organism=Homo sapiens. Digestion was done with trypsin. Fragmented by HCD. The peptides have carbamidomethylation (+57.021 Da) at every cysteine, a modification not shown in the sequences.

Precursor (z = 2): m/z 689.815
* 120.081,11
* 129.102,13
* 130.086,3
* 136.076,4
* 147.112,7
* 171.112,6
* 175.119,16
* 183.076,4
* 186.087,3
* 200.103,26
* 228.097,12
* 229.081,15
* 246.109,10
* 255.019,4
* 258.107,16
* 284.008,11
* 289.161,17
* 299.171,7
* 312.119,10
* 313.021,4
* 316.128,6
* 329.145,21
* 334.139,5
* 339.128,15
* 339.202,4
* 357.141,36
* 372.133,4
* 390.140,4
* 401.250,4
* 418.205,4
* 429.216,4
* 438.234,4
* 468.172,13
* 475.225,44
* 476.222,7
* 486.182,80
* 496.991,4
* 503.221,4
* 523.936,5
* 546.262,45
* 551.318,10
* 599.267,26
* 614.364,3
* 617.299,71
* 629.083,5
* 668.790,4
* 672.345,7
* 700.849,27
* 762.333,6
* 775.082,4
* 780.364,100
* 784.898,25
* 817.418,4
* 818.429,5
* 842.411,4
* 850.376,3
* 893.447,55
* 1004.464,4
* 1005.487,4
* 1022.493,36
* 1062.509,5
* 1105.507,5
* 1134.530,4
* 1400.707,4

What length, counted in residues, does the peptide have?
It contains 12 residues.

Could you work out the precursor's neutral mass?
That works out to 1377.615 Da: (m/z − 1.00728) × 2.

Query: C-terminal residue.
R = arginine.

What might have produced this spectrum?
[Acetyl]-DAQELYAAGENR
Match probability: 99%

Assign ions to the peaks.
{"y7": 780.364, "b4": 486.182, "y6": 617.299, "y8": 893.447, "y5": 546.262, "y4": 475.225, "b3": 357.141, "y9": 1022.493, "b5": 599.267, "int AQ": 200.103, "a3": 329.145, "y2": 289.161, "y1": 175.119, "int QE": 258.107, "b2": 229.081, "b3-H2O": 339.128, "b4-H2O": 468.172, "b6": 762.333, "imm. Y": 136.076, "y3": 418.205}

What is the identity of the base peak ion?
m/z 780.364 is y7: the last 7 residues (YAAGENR), charge 1+.

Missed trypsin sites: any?
No.